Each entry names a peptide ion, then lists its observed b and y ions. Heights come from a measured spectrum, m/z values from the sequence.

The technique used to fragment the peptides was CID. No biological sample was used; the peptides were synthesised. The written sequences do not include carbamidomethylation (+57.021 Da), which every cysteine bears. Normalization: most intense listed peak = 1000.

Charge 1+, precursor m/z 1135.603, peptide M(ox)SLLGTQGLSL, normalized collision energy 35
[348.159,97](b3)  [461.243,65](b4)  [517.298,194](y5)  [518.264,129](b5)
[618.346,226](y6)  [619.312,97](b6)  [675.367,581](y7)  [747.371,419](b7)
[788.451,871](y8)  [804.392,323](b8)  [901.535,484](y9)  [917.476,1000](b9)
[1004.508,807](b10)

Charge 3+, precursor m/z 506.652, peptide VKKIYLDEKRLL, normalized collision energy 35
[228.171,61](b2)  [235.178,40](b4 2+)  [265.195,20](y4 2+)  [329.716,273](y5 2+)
[356.266,10](b3)  [373.252,10](b6 2+)  [387.229,40](y6 2+)  [401.287,40](y3)
[430.766,81](b7 2+)  [443.771,40](y7 2+)  [469.350,162](b4)  [495.287,61](b8 2+)
[525.303,121](y8 2+)  [529.382,51](y4)  [581.845,313](y9 2+)  [632.413,10](b5)
[637.385,91](b10 2+)  [645.893,1000](y10 2+)  [658.425,71](y5)  [709.940,202](y11 2+)
[745.497,20](b6)  [773.452,51](y6)  [860.524,192](b7)  [886.536,10](y7)
[1049.599,20](y8)

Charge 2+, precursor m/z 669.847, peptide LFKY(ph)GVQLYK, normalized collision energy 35
[261.160,20](b2)  [310.176,130](y2)  [389.255,10](b3)  [423.260,100](y3)
[515.262,30](b8 2+)  [539.770,1000](y8 2+)  [551.319,110](y4)  [596.794,20](b9 2+)
[613.305,340](y9 2+)  [632.284,150](b4)  [650.387,40](y5)  [689.306,20](b5)
[707.409,180](y6)  [788.374,70](b6)  [916.433,90](b7)  [950.438,340](y7)
[1029.517,110](b8)  [1078.533,160](y8)  [1192.580,80](b9)

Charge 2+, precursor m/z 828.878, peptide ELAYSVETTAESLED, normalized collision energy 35
[243.134,14](b2)  [263.087,86](y2)  [314.171,86](b3)  [376.171,71](y3)
[463.203,214](y4)  [477.234,157](b4)  [564.266,71](b5)  [592.246,229](y5)
[663.335,700](b6)  [764.331,585](y7)  [792.377,1000](b7)  [865.379,300](y8)
[893.425,229](b8)  [994.473,728](b9)  [1065.510,171](b10)  [1093.490,86](y10)
[1180.522,229](y11)  [1194.552,414](b11)  [1281.584,129](b12)  [1343.585,86](y12)
[1394.669,214](b13)

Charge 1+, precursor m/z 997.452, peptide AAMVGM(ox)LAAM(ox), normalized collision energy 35
[421.212,30](y4)  [568.247,40](y5)  [577.247,80](b6)  [625.268,180](y6)
[690.331,350](b7)  [724.337,140](y7)  [761.368,760](b8)  [832.406,1000](b9)
[855.377,200](y8)  [926.414,20](y9)

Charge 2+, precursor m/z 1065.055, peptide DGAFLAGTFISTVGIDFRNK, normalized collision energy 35
[391.161,40](b4)  [417.257,60](y3)  [504.245,60](b5)  [564.325,500](y4)
[575.282,80](b6)  [625.349,20](y11 2+)  [632.304,20](b7)  [679.352,280](y5)
[733.352,100](b8)  [749.407,40](y13 2+)  [777.917,140](y14 2+)  [792.436,140](y6)
[813.436,160](y15 2+)  [849.458,520](y7)  [869.978,160](y16 2+)  [880.420,120](b9)
[934.981,200](b18 2+)  [943.512,180](y17 2+)  [948.526,260](y8)  [979.031,140](y18 2+)
[992.002,180](b19 2+)  [993.504,200](b10)  [1007.541,1000](y19 2+)  [1049.574,340](y9)
[1080.536,20](b11)  [1136.606,560](y10)  [1181.584,40](b12)  [1249.690,300](y11)
[1280.652,40](b13)  [1337.674,40](b14)  [1396.758,260](y12)  [1450.758,40](b15)
[1497.806,140](y13)  [1554.828,320](y14)  [1565.785,60](b16)  [1625.865,180](y15)
[1738.949,20](y16)  [1868.954,40](b18)

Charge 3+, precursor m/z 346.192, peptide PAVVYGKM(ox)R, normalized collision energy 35
[169.097,161](b2)  [175.119,32](y1)  [254.139,65](y4 2+)  [268.166,97](b3)
[322.154,97](y2)  [335.671,161](y5 2+)  [367.234,97](b4)  [385.205,258](y6 2+)
[434.739,742](y7 2+)  [450.249,32](y3)  [470.258,1000](y8 2+)  [507.271,129](y4)
[670.334,97](y5)